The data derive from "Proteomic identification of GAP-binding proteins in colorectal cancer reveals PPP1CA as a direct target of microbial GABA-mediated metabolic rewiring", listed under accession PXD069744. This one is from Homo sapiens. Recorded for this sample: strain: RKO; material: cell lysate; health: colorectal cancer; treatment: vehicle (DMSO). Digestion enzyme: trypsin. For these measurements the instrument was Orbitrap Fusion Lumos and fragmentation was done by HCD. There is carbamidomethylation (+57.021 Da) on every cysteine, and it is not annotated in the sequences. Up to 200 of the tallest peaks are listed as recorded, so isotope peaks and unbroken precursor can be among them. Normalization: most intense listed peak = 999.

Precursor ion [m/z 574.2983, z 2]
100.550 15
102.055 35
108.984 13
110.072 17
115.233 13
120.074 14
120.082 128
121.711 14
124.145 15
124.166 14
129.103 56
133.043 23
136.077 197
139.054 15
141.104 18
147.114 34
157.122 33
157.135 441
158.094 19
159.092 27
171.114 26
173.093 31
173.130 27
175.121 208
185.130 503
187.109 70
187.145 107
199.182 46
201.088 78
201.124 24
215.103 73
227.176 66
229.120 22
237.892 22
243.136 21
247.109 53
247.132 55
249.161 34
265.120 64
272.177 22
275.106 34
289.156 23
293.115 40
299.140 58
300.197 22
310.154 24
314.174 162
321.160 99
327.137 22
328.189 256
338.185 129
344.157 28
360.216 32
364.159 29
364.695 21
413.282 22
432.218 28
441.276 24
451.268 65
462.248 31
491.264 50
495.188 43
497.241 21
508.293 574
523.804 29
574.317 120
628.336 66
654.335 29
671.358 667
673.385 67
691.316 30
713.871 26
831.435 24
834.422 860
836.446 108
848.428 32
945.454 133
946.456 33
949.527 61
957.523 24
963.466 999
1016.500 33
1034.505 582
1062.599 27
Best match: LAEYYGLYR
Chance of being right: 99%
Other candidates: none found
Elemental formula: C55H78N12O15; Calculated mass: 1146.5710 Da; Precursor error: +9.7 ppm; Species: Homo sapiens; Precursor neutral mass: 1146.582 Da; Order taken from the database: none
Labelled peaks:
175.121: y1+
338.185: y2+
451.268: y3+
508.293: y4+
671.358: y5+
834.422: y6+
963.466: y7+
1034.505: y8+
185.130: b2+
314.174: b3+
158.094: y1-NH3+
321.160: y2-NH3+
491.264: y4-NH3+
654.335: y5-NH3+
945.454: y7-H2O+
1016.500: y8-H2O+
157.135: a2+
171.114: GL internal
173.093: AE-CO internal
201.088: AE internal
265.120: EY-CO internal
275.106: EY-H2O internal
293.115: EY internal
299.140: YY-CO internal
327.137: YY internal
497.241: YYGL internal
102.055: imm(E)
136.077: imm(Y)
946.456: y7-H2O+ iso1